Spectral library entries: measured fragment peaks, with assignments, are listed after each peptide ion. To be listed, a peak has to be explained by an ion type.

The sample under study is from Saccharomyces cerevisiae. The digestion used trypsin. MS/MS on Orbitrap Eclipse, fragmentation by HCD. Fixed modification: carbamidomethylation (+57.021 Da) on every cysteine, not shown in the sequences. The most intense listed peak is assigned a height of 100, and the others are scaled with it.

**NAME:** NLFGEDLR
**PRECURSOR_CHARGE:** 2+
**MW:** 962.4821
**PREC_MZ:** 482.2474
736.360 / 100 y6
200.139 / 67 a2
589.292 / 46 y5
288.202 / 42 y2
228.134 / 11 b2
175.118 / 9 y1
375.201 / 5 b3
532.275 / 5 y4
403.228 / 4 y3
849.444 / 4 y7
719.333 / 3 y6-NH3
ID confidence: secure

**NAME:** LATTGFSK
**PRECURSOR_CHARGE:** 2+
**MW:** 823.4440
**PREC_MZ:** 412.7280
640.330 / 100 y6
711.363 / 68 y7
157.133 / 62 a2
438.234 / 51 y4
234.144 / 44 y2
693.357 / 39 y7-H2O
539.281 / 32 y5
185.127 / 29 b2
ID confidence: secure